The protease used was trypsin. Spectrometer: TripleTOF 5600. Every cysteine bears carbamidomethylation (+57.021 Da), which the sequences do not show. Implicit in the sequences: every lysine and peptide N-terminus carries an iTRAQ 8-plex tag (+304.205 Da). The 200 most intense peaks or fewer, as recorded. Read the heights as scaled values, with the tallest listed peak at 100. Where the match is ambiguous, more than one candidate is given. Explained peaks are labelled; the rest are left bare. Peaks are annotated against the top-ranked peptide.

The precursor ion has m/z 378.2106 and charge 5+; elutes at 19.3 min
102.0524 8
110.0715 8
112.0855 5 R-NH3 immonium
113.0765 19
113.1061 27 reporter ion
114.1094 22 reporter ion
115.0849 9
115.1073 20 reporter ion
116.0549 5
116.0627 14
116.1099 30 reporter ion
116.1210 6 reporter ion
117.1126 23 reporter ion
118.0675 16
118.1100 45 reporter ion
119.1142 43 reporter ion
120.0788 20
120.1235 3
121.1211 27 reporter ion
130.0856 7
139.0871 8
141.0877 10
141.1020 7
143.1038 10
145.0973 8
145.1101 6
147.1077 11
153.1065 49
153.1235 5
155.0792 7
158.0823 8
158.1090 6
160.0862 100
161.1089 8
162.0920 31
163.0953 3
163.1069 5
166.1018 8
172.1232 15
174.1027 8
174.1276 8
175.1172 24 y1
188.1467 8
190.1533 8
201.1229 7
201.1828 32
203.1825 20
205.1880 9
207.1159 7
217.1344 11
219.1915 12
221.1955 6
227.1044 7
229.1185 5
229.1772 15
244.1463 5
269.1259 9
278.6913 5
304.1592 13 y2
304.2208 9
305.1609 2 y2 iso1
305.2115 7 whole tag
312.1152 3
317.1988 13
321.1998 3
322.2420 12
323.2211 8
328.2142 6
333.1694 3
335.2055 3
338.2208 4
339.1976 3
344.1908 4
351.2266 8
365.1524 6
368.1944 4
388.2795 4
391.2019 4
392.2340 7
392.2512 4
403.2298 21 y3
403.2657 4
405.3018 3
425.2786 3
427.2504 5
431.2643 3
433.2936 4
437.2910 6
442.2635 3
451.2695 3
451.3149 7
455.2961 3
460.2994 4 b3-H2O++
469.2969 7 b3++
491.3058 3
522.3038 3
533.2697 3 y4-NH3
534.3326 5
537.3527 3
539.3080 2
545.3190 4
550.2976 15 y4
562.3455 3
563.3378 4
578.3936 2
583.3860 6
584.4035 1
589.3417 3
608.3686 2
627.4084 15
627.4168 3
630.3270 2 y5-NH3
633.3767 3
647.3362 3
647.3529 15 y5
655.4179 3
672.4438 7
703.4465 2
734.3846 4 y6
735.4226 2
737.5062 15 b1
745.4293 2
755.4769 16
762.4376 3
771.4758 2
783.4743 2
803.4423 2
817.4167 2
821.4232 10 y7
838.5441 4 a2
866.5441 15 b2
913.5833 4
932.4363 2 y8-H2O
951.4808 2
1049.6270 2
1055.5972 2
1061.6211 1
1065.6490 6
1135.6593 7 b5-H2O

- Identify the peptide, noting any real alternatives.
  KEAESSPFVER
Match confidence: 0.99